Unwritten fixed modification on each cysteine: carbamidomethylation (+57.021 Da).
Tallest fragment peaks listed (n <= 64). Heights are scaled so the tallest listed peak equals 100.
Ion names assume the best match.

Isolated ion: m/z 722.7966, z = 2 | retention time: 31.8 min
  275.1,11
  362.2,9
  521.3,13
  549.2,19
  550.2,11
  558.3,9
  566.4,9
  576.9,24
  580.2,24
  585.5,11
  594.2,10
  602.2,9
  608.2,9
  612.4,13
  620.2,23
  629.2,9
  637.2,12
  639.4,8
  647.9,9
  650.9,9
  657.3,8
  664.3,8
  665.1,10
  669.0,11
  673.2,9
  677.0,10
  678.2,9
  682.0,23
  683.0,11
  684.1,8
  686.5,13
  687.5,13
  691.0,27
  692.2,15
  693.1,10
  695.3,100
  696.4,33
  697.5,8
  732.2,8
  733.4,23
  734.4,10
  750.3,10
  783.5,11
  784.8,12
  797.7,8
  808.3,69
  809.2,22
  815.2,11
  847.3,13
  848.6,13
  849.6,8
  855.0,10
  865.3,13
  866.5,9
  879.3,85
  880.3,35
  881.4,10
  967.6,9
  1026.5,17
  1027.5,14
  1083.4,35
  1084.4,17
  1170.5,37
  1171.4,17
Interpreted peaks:
y4: 580.2
y5 +D: 695.3
y6 +L: 808.3
y7 +A: 879.3
y8 +F: 1026.5
y9 +G: 1083.4
y10 +S: 1170.5
b2 +CN: 275.1
b3 +S: 362.2
b6 +GFA: 637.2
b7 +L: 750.3
b8 +D: 865.3
b5-NH3: 549.2
b6-NH3: 620.2
b7-H2O: 732.2
b8-H2O: 847.3
y5 M+1: 696.4
y6 M+1: 809.2
y7 M+1: 880.3
y8 M+1: 1027.5
y9 M+1: 1084.4
y10 M+1: 1171.4
Possible identities:
1. CNSGFALDM(+15.99)EER | 0.99
Modifications: oxidation on M9 | Molecular formula: C57H89N17O23S2 | Calculated monoisotopic mass: 1443.5759 Da | Share of listed intensity explained: 57% | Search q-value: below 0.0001

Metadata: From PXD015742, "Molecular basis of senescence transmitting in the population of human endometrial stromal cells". The sample was prepared from Homo sapiens. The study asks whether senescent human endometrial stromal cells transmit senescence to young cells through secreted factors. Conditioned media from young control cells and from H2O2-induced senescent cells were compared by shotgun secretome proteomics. The sample: strain: endometrial stromal cells from menstrual blood; material: conditioned medium (secretome); treatment: untreated (young control); medium: serum-free DMEM/F12, 16 h conditioning. Protease: trypsin. MS/MS acquired on LTQ Orbitrap Velos. Fragment tolerance: 0.5 m/z.